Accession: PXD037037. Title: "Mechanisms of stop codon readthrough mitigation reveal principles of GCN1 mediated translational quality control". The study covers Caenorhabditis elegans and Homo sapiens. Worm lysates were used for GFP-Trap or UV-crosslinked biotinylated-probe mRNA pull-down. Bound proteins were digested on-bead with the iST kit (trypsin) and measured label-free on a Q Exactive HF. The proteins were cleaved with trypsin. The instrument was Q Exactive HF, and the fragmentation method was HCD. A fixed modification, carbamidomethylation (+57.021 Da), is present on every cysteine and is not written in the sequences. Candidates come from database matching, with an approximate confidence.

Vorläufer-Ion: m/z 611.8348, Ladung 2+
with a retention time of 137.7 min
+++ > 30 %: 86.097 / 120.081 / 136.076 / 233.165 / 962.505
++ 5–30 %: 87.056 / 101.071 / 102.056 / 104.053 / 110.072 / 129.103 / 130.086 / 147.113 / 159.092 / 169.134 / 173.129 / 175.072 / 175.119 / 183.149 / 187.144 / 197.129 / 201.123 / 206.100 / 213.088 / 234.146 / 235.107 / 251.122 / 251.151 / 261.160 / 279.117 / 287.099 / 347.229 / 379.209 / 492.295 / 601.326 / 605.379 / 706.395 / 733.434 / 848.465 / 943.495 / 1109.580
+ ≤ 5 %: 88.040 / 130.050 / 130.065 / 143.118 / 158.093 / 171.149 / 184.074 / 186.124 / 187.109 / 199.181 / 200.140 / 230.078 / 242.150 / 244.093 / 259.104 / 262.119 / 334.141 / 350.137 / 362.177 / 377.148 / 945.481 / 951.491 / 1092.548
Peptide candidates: {"IFNDGALLGFR": "99%"}
Molecular formula: C57H87N15O15 | Theoretical neutral mass: 1221.6506 Da | Mass error: +3.6 ppm
Peak identities: 175.119 (y1 +R), 379.209 (y3 +GF), 492.295 (y4 +L), 605.379 (y5 +L), 733.434 (y7 +GA), 848.465 (y8 +D), 962.505 (y9 +N), 1109.580 (y10 +F), 261.160 (b2 +IF), 158.093 (y1-NH3), 945.481 (y9-NH3), 1092.548 (y10-NH3), 233.165 (a2), 230.078 (internal-ND), 242.150 (internal-GAL), 244.093 (internal-DGA), 262.119 (internal-FN), 287.099 (internal-NDG), 377.148 (internal-FND), 86.097 (imm. L/I), 87.056 (imm. N), 88.040 (imm. D), 120.081 (imm. F)